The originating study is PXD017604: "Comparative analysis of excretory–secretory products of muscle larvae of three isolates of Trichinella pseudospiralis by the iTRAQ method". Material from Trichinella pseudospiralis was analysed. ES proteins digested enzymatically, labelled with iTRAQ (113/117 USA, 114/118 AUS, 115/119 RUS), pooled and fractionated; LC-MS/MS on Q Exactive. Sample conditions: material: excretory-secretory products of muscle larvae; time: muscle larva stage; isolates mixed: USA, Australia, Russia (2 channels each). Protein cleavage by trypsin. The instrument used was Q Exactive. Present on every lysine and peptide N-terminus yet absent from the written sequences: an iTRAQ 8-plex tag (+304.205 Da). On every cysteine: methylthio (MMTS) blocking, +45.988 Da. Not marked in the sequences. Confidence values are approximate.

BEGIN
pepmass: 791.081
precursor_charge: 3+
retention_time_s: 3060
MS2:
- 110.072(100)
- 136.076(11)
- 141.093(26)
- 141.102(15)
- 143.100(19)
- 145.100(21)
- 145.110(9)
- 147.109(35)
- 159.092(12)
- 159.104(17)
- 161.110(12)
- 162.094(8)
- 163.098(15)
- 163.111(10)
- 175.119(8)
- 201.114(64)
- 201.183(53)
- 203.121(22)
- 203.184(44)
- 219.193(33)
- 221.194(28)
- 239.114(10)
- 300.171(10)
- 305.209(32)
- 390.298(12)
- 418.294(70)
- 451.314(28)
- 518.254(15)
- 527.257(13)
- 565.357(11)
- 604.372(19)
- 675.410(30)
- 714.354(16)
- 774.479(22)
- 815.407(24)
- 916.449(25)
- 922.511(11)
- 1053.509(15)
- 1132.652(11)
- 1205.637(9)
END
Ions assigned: 451.314 -> y1, 565.357 -> y3, 714.354 -> y4, 815.407 -> y5, 916.449 -> y6, 1053.509 -> y7, 527.257 -> y7++, 418.294 -> b1, 604.372 -> b2, 675.410 -> b3, 774.479 -> b4, 1205.637 -> b8, 518.254 -> y7-H2O++, 390.298 -> a1, 239.114 -> HT internal, 110.072 -> immonium H, 159.092 -> immonium W, 305.209 -> tag ion
Interpretation: IWAVTDNTLHTTCGGK - 0.99
Formula: C89[13C]14H167N27[15N]2O30S2
Calculated mass: 2370.2285 Da
Order taken from the database: T5-T8